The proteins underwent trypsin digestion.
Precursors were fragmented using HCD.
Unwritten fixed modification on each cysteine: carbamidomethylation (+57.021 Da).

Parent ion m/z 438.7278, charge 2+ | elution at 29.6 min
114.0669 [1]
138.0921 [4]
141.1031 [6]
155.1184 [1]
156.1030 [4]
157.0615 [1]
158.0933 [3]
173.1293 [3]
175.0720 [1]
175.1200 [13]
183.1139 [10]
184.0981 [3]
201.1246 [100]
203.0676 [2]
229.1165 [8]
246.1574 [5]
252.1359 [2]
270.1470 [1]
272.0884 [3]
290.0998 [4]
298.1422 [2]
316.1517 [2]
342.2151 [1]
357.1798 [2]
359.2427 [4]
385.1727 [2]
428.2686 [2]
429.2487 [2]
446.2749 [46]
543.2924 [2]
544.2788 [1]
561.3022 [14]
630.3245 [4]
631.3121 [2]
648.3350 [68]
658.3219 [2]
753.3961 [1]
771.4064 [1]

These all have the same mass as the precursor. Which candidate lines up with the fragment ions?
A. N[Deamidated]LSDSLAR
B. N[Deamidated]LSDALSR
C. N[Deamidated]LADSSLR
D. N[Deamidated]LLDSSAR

Answer: A
b and y ions matched: 8 for A, 6 for B, 3 for C and 4 for D.

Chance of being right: 99%
Labelled peaks: 201.1246 [a_2], 648.3350 [y_6], 446.2749 [y_4], 561.3022 [y_5], 175.1200 [y_1], 229.1165 [b_2], 246.1574 [y_2], 359.2427 [y_3], 630.3245 [y_6-H2O], 290.0998 [SDS internal], 158.0933 [y_1-NH3], 272.0884 [SDS-H2O internal], 298.1422 [b_3-H2O], 631.3121 [y_6-NH3], 428.2686 [y_4-H2O], 203.0676 [SD internal], 316.1517 [b_3], 429.2487 [y_4-NH3], 543.2924 [y_5-H2O], 544.2788 [y_5-NH3], 342.2151 [y_3-NH3], 175.0720 [SD-CO internal]